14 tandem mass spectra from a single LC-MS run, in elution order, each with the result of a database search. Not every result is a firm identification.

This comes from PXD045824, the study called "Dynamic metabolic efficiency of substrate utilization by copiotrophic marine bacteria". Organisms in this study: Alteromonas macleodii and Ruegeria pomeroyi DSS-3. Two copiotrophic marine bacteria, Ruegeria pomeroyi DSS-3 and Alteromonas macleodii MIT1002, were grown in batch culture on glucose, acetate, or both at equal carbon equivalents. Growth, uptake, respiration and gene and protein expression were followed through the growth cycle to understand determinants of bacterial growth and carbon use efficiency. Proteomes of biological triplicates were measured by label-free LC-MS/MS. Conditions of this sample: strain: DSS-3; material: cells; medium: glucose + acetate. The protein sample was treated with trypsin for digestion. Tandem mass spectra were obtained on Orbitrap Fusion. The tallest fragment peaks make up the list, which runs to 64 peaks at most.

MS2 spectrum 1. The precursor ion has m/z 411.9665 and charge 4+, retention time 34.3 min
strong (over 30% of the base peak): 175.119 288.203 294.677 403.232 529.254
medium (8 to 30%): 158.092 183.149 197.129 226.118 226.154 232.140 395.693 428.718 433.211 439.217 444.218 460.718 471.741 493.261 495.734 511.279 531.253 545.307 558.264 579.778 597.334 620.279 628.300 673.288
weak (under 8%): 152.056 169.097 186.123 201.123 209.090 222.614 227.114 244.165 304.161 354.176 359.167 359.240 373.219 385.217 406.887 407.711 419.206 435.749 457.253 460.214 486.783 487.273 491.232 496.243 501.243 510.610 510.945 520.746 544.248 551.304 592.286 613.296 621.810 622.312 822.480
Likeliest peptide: RRQFMADVSHELR
Match probability: 0.45
Matched peaks:
- 288.203: y2+
- 175.119: y1+
- 529.254: y9++
- 294.677: b4++
- 444.218: b7-H2O++
- 158.092: y1-NH3+
- 520.746: y9-NH3++
- 407.711: precursor-NH3++++

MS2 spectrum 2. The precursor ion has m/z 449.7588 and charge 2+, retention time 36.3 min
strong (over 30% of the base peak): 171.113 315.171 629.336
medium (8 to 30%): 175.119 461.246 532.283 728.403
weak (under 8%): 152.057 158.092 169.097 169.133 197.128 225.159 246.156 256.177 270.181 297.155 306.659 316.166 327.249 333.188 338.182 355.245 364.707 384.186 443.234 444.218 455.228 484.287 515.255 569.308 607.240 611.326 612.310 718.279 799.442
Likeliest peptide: VAVPAQSAR
Match probability: 0.99
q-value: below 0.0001
Matched peaks:
- 629.336: y6+
- 171.113: b2+
- 315.171: y6++
- 532.283: y5+
- 461.246: y4+
- 175.119: y1+
- 728.403: y7+
- 799.442: y8+
- 297.155: internal PAQ
- 169.097: internal PA
- 333.188: y3+
- 612.310: y6-NH3+
- 270.181: b3+
- 158.092: y1-NH3+
- 364.707: y7++
- 246.156: y2+
- 444.218: y4-NH3+
- 611.326: y6-H2O+
- 306.659: y6-NH3++
- 197.128: internal VP
- 384.186: internal PAQS
- 443.234: y4-H2O+
- 169.133: internal VP-CO
- 455.228: internal PAQSA
- 515.255: y5-NH3+

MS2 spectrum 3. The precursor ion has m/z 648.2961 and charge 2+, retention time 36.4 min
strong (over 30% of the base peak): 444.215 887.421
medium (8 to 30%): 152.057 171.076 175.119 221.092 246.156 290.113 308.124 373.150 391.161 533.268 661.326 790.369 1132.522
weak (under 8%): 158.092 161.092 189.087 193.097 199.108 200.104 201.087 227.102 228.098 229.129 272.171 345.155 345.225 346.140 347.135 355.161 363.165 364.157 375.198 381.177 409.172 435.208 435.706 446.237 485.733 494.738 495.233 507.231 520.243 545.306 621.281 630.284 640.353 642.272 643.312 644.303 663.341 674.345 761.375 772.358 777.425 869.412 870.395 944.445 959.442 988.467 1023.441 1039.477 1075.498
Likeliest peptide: YGSTPEQSAEAR
Match probability: 0.99
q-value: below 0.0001
Matched peaks:
- 887.421: y8+
- 444.215: y8++
- 221.092: b2+
- 661.326: y6+
- 246.156: y2+
- 290.113: b3-H2O+
- 533.268: y5+
- 790.369: y7+
- 391.161: b4-H2O+
- 171.076: internal ST-H2O
- 175.119: y1+
- 1132.522: y11+
- 308.124: b3+
- 227.102: internal PE
- 1075.498: y10+
- 199.108: internal TP
- 988.467: y9+
- 446.237: y4+
- 193.097: a2+
- 355.161: internal PEQ
- 485.733: y9-H2O++
- 494.738: y9++
- 644.303: y6-NH3+
- 435.706: y8-NH3++
- 375.198: y3+
- 161.092: internal ST-CO
- 870.395: y8-NH3+
- 642.272: internal PEQSAE
- 381.177: a4+
- 772.358: y7-H2O+
- 229.129: y2-NH3+
- 869.412: y8-H2O+
- 189.087: internal ST
- 158.092: y1-NH3+
- 409.172: b4+
- 643.312: y6-H2O+
- 435.208: y8-H2O++
- 201.087: internal AE

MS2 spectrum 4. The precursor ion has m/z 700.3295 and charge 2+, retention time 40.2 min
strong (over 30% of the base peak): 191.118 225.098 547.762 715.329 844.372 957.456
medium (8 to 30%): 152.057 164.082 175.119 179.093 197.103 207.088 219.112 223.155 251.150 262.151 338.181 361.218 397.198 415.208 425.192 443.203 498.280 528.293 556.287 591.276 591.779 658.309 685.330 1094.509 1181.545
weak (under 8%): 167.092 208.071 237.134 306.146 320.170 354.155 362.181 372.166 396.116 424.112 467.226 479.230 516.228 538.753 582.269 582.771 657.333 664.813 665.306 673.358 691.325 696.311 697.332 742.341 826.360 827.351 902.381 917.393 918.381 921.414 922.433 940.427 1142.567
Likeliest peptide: AFSHLEGC[Carbamidomethyl]HVSR
Match probability: 0.99
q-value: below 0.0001
Matched peaks:
- 844.372: y7+
- 957.456: y8+
- 715.329: y6+
- 225.098: internal SH
- 547.762: y9++
- 191.118: a2+
- 443.203: b4+
- 175.119: y1+
- 591.779: y10++ isotope
- 197.103: internal SH-CO
- 591.276: y10++
- 415.208: a4+
- 556.287: b5+
- 262.151: y2+
- 1181.545: y10+
- 251.150: internal HL
- 219.112: b2+
- 338.181: internal SHL
- 1094.509: y9+
- 425.192: b4-H2O+
- 528.293: a5+
- 361.218: y3+
- 223.155: internal HL-CO
- 498.280: y4+
- 207.088: internal SH-H2O
- 685.330: b6+
- 658.309: y5+
- 691.325: precursor-H2O++
- 827.351: y7-NH3+
- 582.771: y10-H2O++ isotope
- 902.381: b8+
- 826.360: y7-H2O+
- 582.269: y10-H2O++
- 940.427: y8-NH3+
- 372.166: internal FSH
- 657.333: a6+
- 467.226: internal SHLE
- 354.155: internal FSH-H2O
- 237.134: internal HV
- 479.230: y8++
- 306.146: b3+
- 664.813: y11++
- 538.753: y9-H2O++
- 320.170: internal SHL-H2O

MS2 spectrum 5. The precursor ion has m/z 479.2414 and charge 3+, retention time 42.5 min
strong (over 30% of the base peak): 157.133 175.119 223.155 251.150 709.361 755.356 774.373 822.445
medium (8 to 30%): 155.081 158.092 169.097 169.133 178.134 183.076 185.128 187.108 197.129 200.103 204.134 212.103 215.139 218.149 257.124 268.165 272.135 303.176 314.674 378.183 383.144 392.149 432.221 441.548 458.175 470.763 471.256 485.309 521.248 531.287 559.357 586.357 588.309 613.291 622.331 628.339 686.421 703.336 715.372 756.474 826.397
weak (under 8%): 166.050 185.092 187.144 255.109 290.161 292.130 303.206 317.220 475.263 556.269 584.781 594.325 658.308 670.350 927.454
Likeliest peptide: IPGGPSTAPHNMTR
Match probability: 0.99
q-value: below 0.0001
Matched peaks:
- 175.119: y1+
- 755.356: y6+
- 441.548: y13+++
- 378.183: y6++
- 521.248: y4+
- 158.092: y1-NH3+
- 826.397: y7+
- 268.165: b3+
- 613.291: y12++
- 556.269: y10++
- 927.454: y8+
- 658.308: y5+
- 584.781: y11++
Looks chimeric with: ELSPVEAGR (2+, m/z 479.25): y3+ 303.176, y4+ 432.221, y5+ 531.287, y6+ 628.339, y7+ 715.372

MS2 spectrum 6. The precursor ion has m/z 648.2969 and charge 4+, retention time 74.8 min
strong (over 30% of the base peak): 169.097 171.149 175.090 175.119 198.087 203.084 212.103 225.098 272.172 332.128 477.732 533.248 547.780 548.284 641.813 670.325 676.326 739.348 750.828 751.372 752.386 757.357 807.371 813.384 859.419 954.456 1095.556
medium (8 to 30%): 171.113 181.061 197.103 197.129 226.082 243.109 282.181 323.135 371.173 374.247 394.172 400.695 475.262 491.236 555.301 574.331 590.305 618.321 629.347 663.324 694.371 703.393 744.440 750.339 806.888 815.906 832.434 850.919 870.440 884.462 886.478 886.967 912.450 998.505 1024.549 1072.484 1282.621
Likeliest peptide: [Gln->pyro-Glu]-QNPALVM[Oxidation]SHLAC[Carbamidomethyl]ADEPGHDMNRK
Match probability: 0.90
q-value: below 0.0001
Matched peaks:
- 477.732: y8++
- 954.456: y8+
- 198.087: a2+
- 533.248: y9-H2O++
- 226.082: b2+
- 394.172: b4+
- 323.135: b3+
- 663.324: y5+
- 400.695: y6++

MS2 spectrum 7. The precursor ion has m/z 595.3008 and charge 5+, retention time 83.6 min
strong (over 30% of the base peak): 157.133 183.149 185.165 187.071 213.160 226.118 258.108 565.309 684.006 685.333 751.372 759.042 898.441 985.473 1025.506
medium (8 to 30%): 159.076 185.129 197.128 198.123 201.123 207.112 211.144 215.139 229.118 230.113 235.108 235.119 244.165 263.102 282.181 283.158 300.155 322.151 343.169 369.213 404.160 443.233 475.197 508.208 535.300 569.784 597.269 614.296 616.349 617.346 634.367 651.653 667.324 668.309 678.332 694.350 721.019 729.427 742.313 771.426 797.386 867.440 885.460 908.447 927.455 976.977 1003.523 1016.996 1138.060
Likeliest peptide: VLAGEIDPQPHSGRQEMLENHVNRFV
Match probability: 0.90
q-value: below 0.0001
Matched peaks:
- 185.165: a2+
- 1025.506: y17++
- 684.006: y17+++
- 226.118: internal PQ
- 685.333: y11-H2O++
- 213.160: b2+
- 258.108: internal QE
- 759.042: y19+++
- 187.071: internal GE
- 157.133: internal LA-CO
- 535.300: y4+
- 634.367: y5+
- 185.129: internal LA
- 198.123: internal PQ-CO
- 908.447: y15++
- 159.076: internal GE-CO
- 885.460: y7+
- 443.233: y7++
- 976.977: y16++
- 617.346: y5-NH3+
- 322.151: internal PHS
- 1016.996: y17-NH3++
- 797.386: y20+++
- 651.653: y16+++
- 1138.060: y19++
- 229.118: internal ID
- 235.119: internal PH
- 230.113: internal QE-CO
- 300.155: internal GEI
- 771.426: y6+
- 201.123: internal ID-CO

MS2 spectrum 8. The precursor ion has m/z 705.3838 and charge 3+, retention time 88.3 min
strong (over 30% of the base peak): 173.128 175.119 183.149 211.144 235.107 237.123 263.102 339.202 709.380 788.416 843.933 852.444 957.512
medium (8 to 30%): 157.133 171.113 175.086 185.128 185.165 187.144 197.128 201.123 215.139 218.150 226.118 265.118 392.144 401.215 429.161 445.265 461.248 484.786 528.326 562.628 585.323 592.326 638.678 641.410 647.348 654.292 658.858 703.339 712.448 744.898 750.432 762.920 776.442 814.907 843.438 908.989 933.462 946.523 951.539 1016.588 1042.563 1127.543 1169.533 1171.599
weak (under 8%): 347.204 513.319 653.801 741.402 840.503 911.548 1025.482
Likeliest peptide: TVPIQSATFSNPINAEIRR
Match probability: 0.99
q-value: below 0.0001
Matched peaks:
- 852.444: y15++
- 235.107: internal FS
- 183.149: internal PI-CO
- 788.416: y14++
- 957.512: y17++
- 173.128: a2+
- 843.933: y15-NH3++
- 175.119: y1+
- 211.144: internal PI
- 709.380: y12++
- 339.202: internal PIQ
- 908.989: y16++
- 201.123: b2+
- 744.898: y13++
- 843.438: y15-H2O++
- 658.858: y11++
- 638.678: y17+++
- 951.539: y8-NH3+
- 585.323: y10++
- 197.128: internal VP
- 484.786: y8++
- 741.402: y6-NH3+
Looks chimeric with: TYYTAGFHEPGAGLSVATNR (3+, m/z 704.68): b2+ 265.118, y4+ 461.248, y6+ 647.348, y11+ 1042.563, y12+ 1171.599

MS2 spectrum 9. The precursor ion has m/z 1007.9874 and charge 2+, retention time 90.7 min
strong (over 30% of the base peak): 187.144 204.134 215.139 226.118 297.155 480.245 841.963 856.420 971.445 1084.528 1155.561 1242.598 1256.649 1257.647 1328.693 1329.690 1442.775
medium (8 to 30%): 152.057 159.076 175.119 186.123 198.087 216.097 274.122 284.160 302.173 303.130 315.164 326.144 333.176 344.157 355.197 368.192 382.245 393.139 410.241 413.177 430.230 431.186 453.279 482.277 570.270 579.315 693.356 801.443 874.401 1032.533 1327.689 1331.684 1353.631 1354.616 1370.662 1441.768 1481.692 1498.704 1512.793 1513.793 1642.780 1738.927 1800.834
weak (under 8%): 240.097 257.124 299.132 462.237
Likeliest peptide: TISAGSQQSAIDYNVFEGK
Match probability: 0.99
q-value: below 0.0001
Matched peaks:
- 187.144: a2+
- 480.245: y4+
- 1242.598: y11+
- 204.134: y2+
- 971.445: y8+
- 856.420: y7+
- 215.139: b2+
- 1084.528: y9+
- 1155.561: y10+
- 333.176: y3+
- 315.164: y3-H2O+
- 284.160: b3-H2O+
- 1353.631: y12-NH3+
- 693.356: y6+
- 430.230: b5+
- 579.315: y5+
- 302.173: b3+
- 1642.780: y15+
- 216.097: internal SQ
- 1370.662: y12+
- 159.076: internal SA
- 186.123: y2-H2O+
- 1481.692: y13-NH3+
- 198.087: internal SQ-H2O
- 344.157: internal SQQ
- 355.197: b4-H2O+
- 303.130: internal SAGS
- 1498.704: y13+
- 1800.834: y17+
- 393.139: internal DYN
- 326.144: internal SQQ-H2O
- 431.186: internal SQQS
- 257.124: internal QQ
- 462.237: y4-H2O+

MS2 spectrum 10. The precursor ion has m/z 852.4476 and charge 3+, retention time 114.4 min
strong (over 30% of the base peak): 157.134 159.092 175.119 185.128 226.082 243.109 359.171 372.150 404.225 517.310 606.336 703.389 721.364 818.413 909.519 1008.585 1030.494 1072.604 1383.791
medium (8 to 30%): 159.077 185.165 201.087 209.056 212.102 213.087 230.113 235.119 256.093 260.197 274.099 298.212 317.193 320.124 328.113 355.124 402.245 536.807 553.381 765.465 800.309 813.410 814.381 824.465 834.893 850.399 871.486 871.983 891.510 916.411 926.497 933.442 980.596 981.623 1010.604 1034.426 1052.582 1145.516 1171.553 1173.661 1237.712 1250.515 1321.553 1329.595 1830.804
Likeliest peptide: NQELTNNPFNPLTPPKVFDEIK
Match probability: 0.90
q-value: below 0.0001
Matched peaks:
- 1072.604: y9+
- 243.109: b2+
- 372.150: b3+
- 1383.791: y12+
- 226.082: b2-NH3+
- 359.171: internal NPF
- 871.983: y15++ isotope
- 355.124: b3-NH3+
- 1173.661: y10+
- 536.807: y9++
- 260.197: y2+
- 871.486: y15++
Looks chimeric with: AILVRPDGSVLDSAEAGLQASHPHPGWSEQDPDDWLSAAR (5+, m/z 851.01): y1+ 175.119, b2+ 185.128, b3+ 298.212, y3+ 317.193, y4+ 404.225, y5+ 517.310, b5+ 553.381, y6+ 703.389, b7+ 765.465, y7+ 818.413, b9+ 909.519, y8+ 933.442, b10+ 1008.585, y9+ 1030.494

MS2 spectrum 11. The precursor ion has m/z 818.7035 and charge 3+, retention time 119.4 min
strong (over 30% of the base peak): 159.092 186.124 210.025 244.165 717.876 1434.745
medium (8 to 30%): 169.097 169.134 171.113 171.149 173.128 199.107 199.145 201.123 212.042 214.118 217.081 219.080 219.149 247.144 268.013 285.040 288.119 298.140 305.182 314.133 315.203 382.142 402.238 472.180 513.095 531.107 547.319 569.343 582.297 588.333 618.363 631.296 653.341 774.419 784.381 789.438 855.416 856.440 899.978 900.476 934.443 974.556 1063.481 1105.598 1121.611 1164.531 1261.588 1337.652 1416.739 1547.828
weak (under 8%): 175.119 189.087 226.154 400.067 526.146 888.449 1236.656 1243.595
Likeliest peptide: TDWSVFVEDNPTEC[Carbamidomethyl]WSVSAPK
Match probability: 0.99
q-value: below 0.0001
Matched peaks:
- 159.092: immonium W
- 244.165: y2+
- 774.419: y7+
- 1261.588: y11+
- 934.443: y8+
- 402.238: y4+
- 1063.481: y9+
- 588.333: y6+
- 217.081: b2+
- 631.296: y11++
- 472.180: b4-H2O+
- 315.203: y3+
- 1164.531: y10+
- 226.154: y2-H2O+
- 189.087: a2+

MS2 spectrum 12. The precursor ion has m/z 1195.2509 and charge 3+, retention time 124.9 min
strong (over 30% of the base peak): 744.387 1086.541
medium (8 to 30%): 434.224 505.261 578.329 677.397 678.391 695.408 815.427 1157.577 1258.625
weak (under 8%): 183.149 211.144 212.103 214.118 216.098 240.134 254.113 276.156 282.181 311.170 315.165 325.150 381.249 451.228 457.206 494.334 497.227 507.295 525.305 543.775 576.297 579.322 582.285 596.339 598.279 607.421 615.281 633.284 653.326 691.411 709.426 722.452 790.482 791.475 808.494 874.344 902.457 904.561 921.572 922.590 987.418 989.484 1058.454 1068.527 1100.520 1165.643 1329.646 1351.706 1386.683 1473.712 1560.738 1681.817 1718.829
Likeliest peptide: VNTPIAVLLDEGESAGDIASASSGATAPSSAPAAASAEK
Match probability: 0.90
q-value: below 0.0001
Matched peaks:
- 1086.541: y12+
- 744.387: y8+
- 1157.577: y13+
- 1258.625: y14+
- 677.397: b7-H2O+
- 695.408: b7+
- 434.224: y4+
- 578.329: b6-H2O+
- 505.261: y5+
- 815.427: y9+
- 1386.683: y16+
- 315.165: b3+
- 808.494: b8+
- 543.775: y12++
- 282.181: internal PIA
- 596.339: b6+
- 902.457: y10+
- 381.249: internal PIAV
- 921.572: b9+
- 790.482: b8-H2O+
- 576.297: y6+
- 1473.712: y17+
- 1560.738: y18+
- 989.484: y11+
- 1068.527: y12-H2O+
- 214.118: b2+
- 311.170: internal APAA
- 494.334: internal PIAVL
- 525.305: b5+
- 240.134: internal APA
- 183.149: internal PI-CO
- 1165.643: b11+
- 216.098: internal NT
- 211.144: internal PI
- 507.295: b5-H2O+
- 1351.706: b13+
- 1681.817: b17+
- 1718.829: y20+
- 276.156: y2+

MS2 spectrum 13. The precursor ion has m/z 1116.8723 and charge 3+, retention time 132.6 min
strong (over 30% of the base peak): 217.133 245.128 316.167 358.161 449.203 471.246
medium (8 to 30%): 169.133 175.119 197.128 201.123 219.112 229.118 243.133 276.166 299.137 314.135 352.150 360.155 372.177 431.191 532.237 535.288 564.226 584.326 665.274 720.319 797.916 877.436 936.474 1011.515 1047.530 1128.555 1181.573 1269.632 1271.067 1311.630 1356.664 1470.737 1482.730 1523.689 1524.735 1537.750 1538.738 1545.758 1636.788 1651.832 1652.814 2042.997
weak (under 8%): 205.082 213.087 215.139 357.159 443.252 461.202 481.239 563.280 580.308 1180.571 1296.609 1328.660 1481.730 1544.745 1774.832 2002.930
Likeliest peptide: VEELIDC[Carbamidomethyl]PVAMVSTSPEREDTILVTDPFAD
Match probability: 0.90
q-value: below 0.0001
Matched peaks:
- 449.203: y4+
- 358.161: b3+
- 471.246: b4+
- 316.167: internal PFA
- 229.118: b2+
- 201.123: a2+
- 564.226: y5+
- 431.191: y4-H2O+
- 360.155: internal DPF
- 877.436: y8+
- 372.177: internal EEL
- 584.326: b5+
- 665.274: y6+
- 1356.664: b12+
- 314.135: internal SPE
- 352.150: y3+
- 1545.758: b14+ isotope
- 1328.660: a12+
- 205.082: y2+
- 461.202: internal TDPF
- 443.252: a4+
- 1544.745: b14+
- 357.159: internal C[Carbamidomethyl]PV

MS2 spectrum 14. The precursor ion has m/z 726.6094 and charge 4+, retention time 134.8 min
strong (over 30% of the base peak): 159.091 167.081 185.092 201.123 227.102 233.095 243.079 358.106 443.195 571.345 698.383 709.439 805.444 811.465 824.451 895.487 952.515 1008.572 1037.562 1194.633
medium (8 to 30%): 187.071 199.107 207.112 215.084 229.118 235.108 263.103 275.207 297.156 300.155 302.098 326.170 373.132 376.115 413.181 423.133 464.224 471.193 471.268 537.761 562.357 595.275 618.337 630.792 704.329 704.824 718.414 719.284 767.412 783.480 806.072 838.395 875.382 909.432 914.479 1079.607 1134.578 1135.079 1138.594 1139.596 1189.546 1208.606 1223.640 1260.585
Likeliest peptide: EMDLFSNLRPAQC[Carbamidomethyl]FDALADFSSLKK
Match probability: 0.90
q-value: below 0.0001
Matched peaks:
- 895.487: y8+
- 358.106: b3-H2O+
- 824.451: y7+
- 233.095: a2+
- 1008.572: y9+
- 243.079: b2-H2O+
- 1194.633: y11+
- 1079.607: y10+
- 471.193: b4-H2O+
- 423.133: internal C[Carbamidomethyl]FD
- 719.284: internal PAQC[Carbamidomethyl]FD
- 1135.079: y20++ isotope
- 275.207: y2+
- 471.268: internal SNLR
- 562.357: y5+
- 376.115: b3+
- 300.155: internal DAL
- 1134.578: y20++
- 297.156: internal PAQ
Looks chimeric with: LREGLEIPEWFSFPEVVK (3+, m/z 725.72): y5+ 571.345, b6+ 698.383, y6+ 718.414, y7+ 805.444, b7+ 811.465, y8+ 952.515, b9+ 1037.562, y9+ 1138.594, b10+ 1223.640